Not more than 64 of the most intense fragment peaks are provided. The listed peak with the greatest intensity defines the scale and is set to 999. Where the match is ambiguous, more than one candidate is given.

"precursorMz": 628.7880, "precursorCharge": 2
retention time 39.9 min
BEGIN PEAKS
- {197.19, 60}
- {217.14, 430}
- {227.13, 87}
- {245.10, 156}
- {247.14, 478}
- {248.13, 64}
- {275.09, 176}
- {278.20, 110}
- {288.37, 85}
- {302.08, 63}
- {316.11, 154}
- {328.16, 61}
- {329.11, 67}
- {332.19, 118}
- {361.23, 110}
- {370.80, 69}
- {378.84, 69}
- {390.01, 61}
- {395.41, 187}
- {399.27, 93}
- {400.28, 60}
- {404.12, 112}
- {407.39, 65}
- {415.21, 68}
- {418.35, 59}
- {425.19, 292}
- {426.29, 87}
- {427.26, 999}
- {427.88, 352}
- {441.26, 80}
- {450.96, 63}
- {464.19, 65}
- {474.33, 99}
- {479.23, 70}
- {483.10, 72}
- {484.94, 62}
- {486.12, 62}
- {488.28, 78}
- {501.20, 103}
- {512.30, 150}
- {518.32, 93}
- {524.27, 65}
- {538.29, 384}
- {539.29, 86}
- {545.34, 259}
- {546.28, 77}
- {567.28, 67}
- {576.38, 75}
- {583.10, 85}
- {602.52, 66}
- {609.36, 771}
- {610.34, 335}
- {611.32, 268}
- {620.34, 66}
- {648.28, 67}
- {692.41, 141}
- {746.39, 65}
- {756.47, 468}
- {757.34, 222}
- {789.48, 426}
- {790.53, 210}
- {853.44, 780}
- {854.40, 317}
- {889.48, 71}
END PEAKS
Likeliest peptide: [Gln->pyro-Glu]-QYEPFALM[Oxidation]MK
Confidence: 0.80
Lower-ranked matches: [Gln->pyro-Glu]-QYEPFALMM[Oxidation]K, probability 0.20
Positional isomers that this scan does not fully resolve.
Measured neutral mass: 1255.561 Da
Assignments for the first candidate:
BEGIN PEAKS
- {197.19, 60} = unassigned
- {217.14, 430} = unassigned
- {227.13, 87} = unassigned
- {245.10, 156} = unassigned
- {247.14, 478} = a2
- {248.13, 64} = unassigned
- {275.09, 176} = b2
- {278.20, 110} = y2
- {288.37, 85} = unassigned
- {302.08, 63} = unassigned
- {316.11, 154} = unassigned
- {328.16, 61} = unassigned
- {329.11, 67} = unassigned
- {332.19, 118} = unassigned
- {361.23, 110} = unassigned
- {370.80, 69} = unassigned
- {378.84, 69} = y6++
- {390.01, 61} = unassigned
- {395.41, 187} = unassigned
- {399.27, 93} = unassigned
- {400.28, 60} = unassigned
- {404.12, 112} = b3
- {407.39, 65} = unassigned
- {415.21, 68} = unassigned
- {418.35, 59} = unassigned
- {425.19, 292} = y3
- {426.29, 87} = y3 isotope
- {427.26, 999} = y7++
- {427.88, 352} = unassigned
- {441.26, 80} = unassigned
- {450.96, 63} = unassigned
- {464.19, 65} = unassigned
- {474.33, 99} = unassigned
- {479.23, 70} = unassigned
- {483.10, 72} = b4-H2O
- {484.94, 62} = unassigned
- {486.12, 62} = unassigned
- {488.28, 78} = unassigned
- {501.20, 103} = b4
- {512.30, 150} = unassigned
- {518.32, 93} = unassigned
- {524.27, 65} = unassigned
- {538.29, 384} = y4
- {539.29, 86} = y4 isotope
- {545.34, 259} = unassigned
- {546.28, 77} = unassigned
- {567.28, 67} = unassigned
- {576.38, 75} = unassigned
- {583.10, 85} = unassigned
- {602.52, 66} = unassigned
- {609.36, 771} = y5
- {610.34, 335} = y5 isotope
- {611.32, 268} = unassigned
- {620.34, 66} = unassigned
- {648.28, 67} = b5
- {692.41, 141} = unassigned
- {746.39, 65} = unassigned
- {756.47, 468} = y6
- {757.34, 222} = y6 isotope
- {789.48, 426} = unassigned
- {790.53, 210} = unassigned
- {853.44, 780} = y7
- {854.40, 317} = y7 isotope
- {889.48, 71} = unassigned
END PEAKS

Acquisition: The sample: organism: enrichment culture (Acetobacterium wieringae and Comamonas sp.); material: cells; medium: H2/bicarbonate minimal medium; treatment: isoprene; time: 10 days. Digestion protease: trypsin. Precursors were fragmented using HCD; instrument: Orbitrap Fusion Lumos. Fragment tolerance: 0.5 m/z.